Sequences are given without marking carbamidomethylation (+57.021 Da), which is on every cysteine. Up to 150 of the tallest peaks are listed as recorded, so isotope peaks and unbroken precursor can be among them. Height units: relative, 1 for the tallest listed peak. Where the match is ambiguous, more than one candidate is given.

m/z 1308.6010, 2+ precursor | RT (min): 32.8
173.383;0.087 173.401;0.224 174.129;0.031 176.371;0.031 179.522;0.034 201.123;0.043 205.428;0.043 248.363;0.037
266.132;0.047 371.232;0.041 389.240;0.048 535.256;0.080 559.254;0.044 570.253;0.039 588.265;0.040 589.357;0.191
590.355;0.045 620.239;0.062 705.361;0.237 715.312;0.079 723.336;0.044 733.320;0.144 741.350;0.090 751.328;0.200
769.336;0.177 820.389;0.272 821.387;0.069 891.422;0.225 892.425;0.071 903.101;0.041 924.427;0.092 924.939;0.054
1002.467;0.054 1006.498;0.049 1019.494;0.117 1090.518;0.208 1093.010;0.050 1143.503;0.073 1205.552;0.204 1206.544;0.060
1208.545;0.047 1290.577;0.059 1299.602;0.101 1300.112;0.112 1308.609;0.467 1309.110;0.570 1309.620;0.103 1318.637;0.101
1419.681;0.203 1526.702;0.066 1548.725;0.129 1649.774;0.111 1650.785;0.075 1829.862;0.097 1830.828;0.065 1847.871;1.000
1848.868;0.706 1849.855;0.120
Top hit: LSGSSSSYPTTQ(deam)TLDAQAN(deam)GLCLDK [99%]
Modifications: deamidation on Q12 and deamidation on N19
Theoretical neutral mass: 2615.1909 Da
Precursor mass error: -1.3 ppm
Matched intensity: 77%
Species: Ferrimicrobium acidiphilum
Observed mass: 2615.187 Da
Explained peaks: b2 (201.123); y4 (535.256); b7-18 (588.265); y6 (705.361); b8-18 (751.328); b8 (769.336); y7 (820.389); y7 13C (821.387); y8 (891.422); y8 13C (892.425); y17^2 (924.427); y9-17 (1002.467); y9 (1019.494); y10 (1090.518); y20^2 (1093.010); y11 (1205.552); y23^2 (1208.545); precursor-18^2 (1299.602); precursor-18^2 13C (1300.112); precursor^2 (1308.609); precursor^2 13C (1309.110); precursor^2 13C2 (1309.620); y12 (1318.637); y13 (1419.681); b15 (1526.702); y14 (1548.725); y15 (1649.774); y15 13C (1650.785); y17-18 (1829.862); y17-17 (1830.828); y17 (1847.871); y17 13C (1848.868)

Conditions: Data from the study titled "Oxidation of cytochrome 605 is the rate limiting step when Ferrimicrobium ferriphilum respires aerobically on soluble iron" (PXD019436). The sample is from Ferrimicrobium acidiphilum DSM 19497. Experimental condition: run type: fraction series; strain: DSM 19497; material: cells; fraction: basic reverse phase fraction 06. The protease used was trypsin. Instrument and fragmentation method: Orbitrap Fusion, HCD.